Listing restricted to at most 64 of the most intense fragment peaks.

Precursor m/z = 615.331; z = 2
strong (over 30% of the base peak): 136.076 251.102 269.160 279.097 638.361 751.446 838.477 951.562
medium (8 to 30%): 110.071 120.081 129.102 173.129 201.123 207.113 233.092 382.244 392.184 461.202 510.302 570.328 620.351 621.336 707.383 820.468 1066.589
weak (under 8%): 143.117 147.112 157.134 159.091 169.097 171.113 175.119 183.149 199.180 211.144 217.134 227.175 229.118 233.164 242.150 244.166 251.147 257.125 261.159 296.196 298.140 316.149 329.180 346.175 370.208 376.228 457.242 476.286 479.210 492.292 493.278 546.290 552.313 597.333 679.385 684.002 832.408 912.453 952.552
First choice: YDISIQQLHL
Confidence in the match: secure, 99%
Mods: none; Chemical formula: C56H88N14O17; Monoisotopic mass: 1228.6452 Da; Matched intensity: 76%; Cleavages seen: 8 of 9; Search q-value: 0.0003
Ion assignments:
110.07	immonium H
136.08	immonium Y
173.13	internal IS-CO
201.12	internal IS
229.12	internal DI
242.15	internal IQ
251.10	a2
251.15	y2-H2O
257.13	internal QQ
269.16	y2
279.10	b2
298.14	internal DIS-H2O
316.15	internal DIS
329.18	internal SIQ
370.21	internal IQQ
376.23	y6++
382.24	y3
392.18	b3
457.24	internal SIQQ
461.20	b4-H2O
476.29	y8++
479.21	b4
492.29	y4-H2O
493.28	y4-NH3
510.30	y4
621.34	y5-NH3
638.36	y5
751.45	y6
820.47	y7-H2O
838.48	y7
951.56	y8
952.55	y8 iso1
1066.59	y9

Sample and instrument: Conditions of this sample: run type: standard; material: synthetic tryptic peptide pool. Mass spectrometer: Orbitrap Fusion ETD. Fragmentation method: HCD. Material: synthetic peptides.